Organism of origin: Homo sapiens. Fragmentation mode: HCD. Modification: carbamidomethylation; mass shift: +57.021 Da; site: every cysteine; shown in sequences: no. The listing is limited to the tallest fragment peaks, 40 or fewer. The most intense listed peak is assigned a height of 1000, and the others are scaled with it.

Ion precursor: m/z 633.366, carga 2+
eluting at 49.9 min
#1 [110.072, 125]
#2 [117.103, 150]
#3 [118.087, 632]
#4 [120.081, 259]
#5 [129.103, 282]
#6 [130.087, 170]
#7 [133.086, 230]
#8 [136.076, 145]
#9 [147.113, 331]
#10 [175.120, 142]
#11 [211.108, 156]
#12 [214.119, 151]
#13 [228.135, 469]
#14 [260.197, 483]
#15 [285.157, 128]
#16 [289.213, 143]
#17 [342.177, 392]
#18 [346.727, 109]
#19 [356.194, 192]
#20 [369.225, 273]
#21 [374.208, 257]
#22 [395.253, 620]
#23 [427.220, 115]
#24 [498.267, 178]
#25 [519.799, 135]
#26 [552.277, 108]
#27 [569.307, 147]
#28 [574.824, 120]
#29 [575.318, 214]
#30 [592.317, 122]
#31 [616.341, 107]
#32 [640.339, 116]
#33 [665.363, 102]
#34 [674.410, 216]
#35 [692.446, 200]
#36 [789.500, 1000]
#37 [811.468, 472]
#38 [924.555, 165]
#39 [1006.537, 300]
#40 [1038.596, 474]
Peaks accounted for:
110.072,immonium H
129.103,y1-H2O
130.087,y1-NH3
147.113,y1
211.108,b2-NH3
228.135,b2
260.197,y2
342.177,b3
356.194,int. QNI
519.799,y9^2+
574.824,y10-H2O^2+
575.318,y10-NH3^2+
592.317,b5
674.410,y6
811.468,y7
924.555,y8
1006.537,b9
1038.596,y9
Match: VQNIHTLAELK
Estimated confidence: near certain, 99%
Also possible: n/a
PTMs: none
Calculated mass: 1264.7139 Da
Bonds covered: 6 of 10
Protein match: Ribosome biogenesis protein BRX1 homolog (BRIX1, Q8TDN6)
Residues: 143-153
Taxon: Homo sapiens
Neutral mass: 1264.717 Da
Order not fixed by the main ion series: V1-Q2, T6-E9